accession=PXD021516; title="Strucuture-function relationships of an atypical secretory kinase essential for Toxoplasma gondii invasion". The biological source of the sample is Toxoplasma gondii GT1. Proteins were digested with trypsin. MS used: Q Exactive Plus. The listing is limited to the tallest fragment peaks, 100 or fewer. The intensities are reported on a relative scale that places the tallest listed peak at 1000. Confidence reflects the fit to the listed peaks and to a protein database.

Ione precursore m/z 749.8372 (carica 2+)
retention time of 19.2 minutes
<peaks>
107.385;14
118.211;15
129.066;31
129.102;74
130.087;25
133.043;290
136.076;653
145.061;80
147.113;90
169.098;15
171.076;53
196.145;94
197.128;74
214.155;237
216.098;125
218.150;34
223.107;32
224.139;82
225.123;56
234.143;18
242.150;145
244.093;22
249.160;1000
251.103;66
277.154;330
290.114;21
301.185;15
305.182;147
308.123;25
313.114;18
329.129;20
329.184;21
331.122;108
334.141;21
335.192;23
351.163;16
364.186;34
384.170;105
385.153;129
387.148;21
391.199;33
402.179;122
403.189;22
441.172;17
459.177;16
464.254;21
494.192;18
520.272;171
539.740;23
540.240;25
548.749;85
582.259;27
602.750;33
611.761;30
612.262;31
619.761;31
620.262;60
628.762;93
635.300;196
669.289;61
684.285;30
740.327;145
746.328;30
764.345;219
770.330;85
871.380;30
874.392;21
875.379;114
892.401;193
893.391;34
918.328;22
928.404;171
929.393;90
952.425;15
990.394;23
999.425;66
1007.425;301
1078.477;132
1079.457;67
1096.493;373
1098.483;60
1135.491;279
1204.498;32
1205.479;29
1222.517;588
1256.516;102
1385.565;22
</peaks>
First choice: LYSGADQEDSQSAK
Conf.: 0.99
Modifications: none
Formula: C61H95N17O27
Theoretical neutral mass: 1497.6583 Da
Source protein: BOS complex subunit NCLN (TGGT1_231130, S7V256)
Taxon: Toxoplasma gondii
Order taken from the database: S10-Q11
Annotated peaks: 249.16 is a2, 136.08 is immonium Y, 1222.52 is y12, 277.15 is b2, 1007.43 is y9, 1135.49 is y11, 764.35 is y7, 635.30 is y6, 892.40 is y8, 520.27 is y5, 305.18 is y3, 1078.48 is y10, 216.10 is internal-SQ, 875.38 is y8-NH3, 331.12 is internal-DSQ, 147.11 is y1, 145.06 is internal-SG, 129.10 is y1-H2O, 251.10 is internal-YS, 218.15 is y2, 364.19 is b3, 602.75 is y12-H2O 2+, 223.11 is internal-YS-CO, 1204.50 is y12-H2O, 612.26 is y12 2+ iso1, 129.07 is internal-GA, 611.76 is y12 2+, 746.33 is y7-H2O, 684.29 is y13-H2O 2+, 1205.48 is y12-NH3, 540.24 is y10 2+ iso1, 308.12 is internal-YSG, 130.09 is y1-NH3, 539.74 is y10 2+, 990.39 is y9-NH3, 1385.57 is y13, 244.09 is internal-DQ, 874.39 is y8-H2O, 290.11 is internal-YSG-H2O, 313.11 is internal-DSQ-H2O
Likely interfering peptide: QIC[+57.0215]PAGTTSSC[+57.0215]TSK/2 at m/z 749.34, with 234.14 is y2, 242.15 is b2, 335.19 is y3, 402.18 is b3, 582.26 is y5, 669.29 is y6, 770.33 is y7, 871.38 is y8, 928.40 is y9, 1096.49 is y11, 1256.52 is y12